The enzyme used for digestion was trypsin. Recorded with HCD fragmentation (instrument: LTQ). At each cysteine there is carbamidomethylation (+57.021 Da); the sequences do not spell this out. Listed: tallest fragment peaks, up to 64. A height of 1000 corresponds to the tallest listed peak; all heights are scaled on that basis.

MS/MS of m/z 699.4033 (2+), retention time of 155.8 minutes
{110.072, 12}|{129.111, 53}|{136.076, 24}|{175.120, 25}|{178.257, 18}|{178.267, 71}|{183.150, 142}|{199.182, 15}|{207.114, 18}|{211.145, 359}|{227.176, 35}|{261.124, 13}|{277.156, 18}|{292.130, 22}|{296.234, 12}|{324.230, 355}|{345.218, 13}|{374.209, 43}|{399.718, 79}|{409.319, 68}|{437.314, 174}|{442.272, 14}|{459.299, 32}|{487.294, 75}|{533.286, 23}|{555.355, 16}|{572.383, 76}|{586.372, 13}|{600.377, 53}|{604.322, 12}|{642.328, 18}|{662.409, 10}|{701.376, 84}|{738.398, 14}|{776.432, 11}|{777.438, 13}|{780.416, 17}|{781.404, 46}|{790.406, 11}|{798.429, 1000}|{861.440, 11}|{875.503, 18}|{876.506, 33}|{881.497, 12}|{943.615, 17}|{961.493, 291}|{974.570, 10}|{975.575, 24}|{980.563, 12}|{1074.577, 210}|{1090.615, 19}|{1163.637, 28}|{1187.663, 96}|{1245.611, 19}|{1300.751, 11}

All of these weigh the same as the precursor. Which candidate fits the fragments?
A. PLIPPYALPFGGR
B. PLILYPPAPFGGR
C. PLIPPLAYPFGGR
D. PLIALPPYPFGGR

B, i.e. PLILYPPAPFGGR.

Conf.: 0.99
Fragment assignments:
* 136.076 = imm. Y
* 175.120 = y1
* 183.150 = a2
* 199.182 = internal-LI-28
* 211.145 = b2
* 227.176 = internal-LI
* 261.124 = internal-YP
* 277.156 = internal-LY
* 296.234 = a3
* 324.230 = b3
* 374.209 = internal-LYP
* 399.718 = y8^2
* 409.319 = a4
* 437.314 = b4
* 487.294 = internal-ILYP
* 533.286 = y5
* 572.383 = a5
* 600.377 = b5
* 604.322 = y6
* 701.376 = y7
* 781.404 = y8-17
* 798.429 = y8
* 961.493 = y9
* 1074.577 = y10
* 1187.663 = y11
* 1300.751 = y12